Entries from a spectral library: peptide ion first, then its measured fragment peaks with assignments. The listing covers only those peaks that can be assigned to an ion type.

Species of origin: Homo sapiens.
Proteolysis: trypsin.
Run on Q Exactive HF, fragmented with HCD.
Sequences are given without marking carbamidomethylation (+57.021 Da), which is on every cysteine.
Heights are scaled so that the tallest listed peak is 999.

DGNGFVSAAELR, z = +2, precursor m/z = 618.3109
86.10 999 L/I immonium
87.06 90 N immonium
102.06 86 E immonium
120.08 250 F immonium
175.12 199 y_1
288.20 90 y_2
559.32 81 y_5
646.36 359 y_6
745.42 324 y_7
892.50 75 y_8
949.52 84 y_9
Confidence: 99%

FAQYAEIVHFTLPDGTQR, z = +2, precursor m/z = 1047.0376
175.12 281 y_1
347.17 254 b_3
461.25 720 y_4
581.28 137 b_5
673.33 663 y_6
710.32 268 b_6
786.41 261 y_7
823.39 229 b_7
887.46 423 y_8
922.46 141 b_8
1016.50 161 y_9-H2O
1034.52 542 y_9
1038.01 186 parent-H2O++
1059.53 234 b_9
1171.60 999 y_10
1206.59 172 b_10
1270.66 574 y_11
1383.75 257 y_12
1512.76 224 y_13
1583.80 196 y_14
Confidence: 99%